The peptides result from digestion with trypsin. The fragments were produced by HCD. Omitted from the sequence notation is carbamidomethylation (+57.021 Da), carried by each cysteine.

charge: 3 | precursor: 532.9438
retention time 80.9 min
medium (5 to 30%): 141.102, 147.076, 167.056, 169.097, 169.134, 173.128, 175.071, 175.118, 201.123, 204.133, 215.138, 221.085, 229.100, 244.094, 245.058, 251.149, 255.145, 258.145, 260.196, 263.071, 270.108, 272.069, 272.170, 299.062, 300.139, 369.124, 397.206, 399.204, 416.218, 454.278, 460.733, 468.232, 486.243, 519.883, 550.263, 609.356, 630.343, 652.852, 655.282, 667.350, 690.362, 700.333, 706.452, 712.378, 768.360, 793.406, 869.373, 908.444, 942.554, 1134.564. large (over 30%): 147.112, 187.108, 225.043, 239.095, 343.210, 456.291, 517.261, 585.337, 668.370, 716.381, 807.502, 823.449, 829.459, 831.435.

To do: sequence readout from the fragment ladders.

Precursor neutral mass is 1595.810 Da (m/z 532.9438, charge state 3+).

y series, reading in from the C-terminus, initial value water plus a proton (19.018):
y1 175.118: +156.100 = R
y2 272.170: +97.052 = P
y3 343.210: +71.040 = A
y4 456.291: +113.081 = L/I
y5 585.337: +129.046 = E
y6 716.381: +131.044 = M
y7 829.459: +113.078 = L/I
y8 942.554: +113.095 = L/I
From the final y ion to the full peptide (MH+): 654.26 = an unassigned stretch

We read the b series from the N-terminus, starting from a proton (1.007):
b2 175.071: +174.064 = maybe S + S
b? 655.282: +480.211 = an unassigned stretch
b? 768.360: +113.078 = L/I

Partial sequence: [174.064][480.211]LLMELAPR. Mass does not tell L from I, so L stands for either.

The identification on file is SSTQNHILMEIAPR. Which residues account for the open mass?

SS weighs 174.064, for the gap of 174.064.
TQNH weighs 480.208, for the gap of 480.211.
Its calculated mass is 1595.809 Da, and the precursor gives 1595.810.

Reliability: very strong, 99%
What each peak is: y1 at 175.118, y2 at 272.170, y3 at 343.210, y4 at 456.291, y5 at 585.337, y6 at 716.381, y7 at 829.459, y8 at 942.554, b2 at 175.071, b6 at 655.282, b7 at 768.360, y2-17 at 255.145, y11-17^2 at 652.852, a2 at 147.076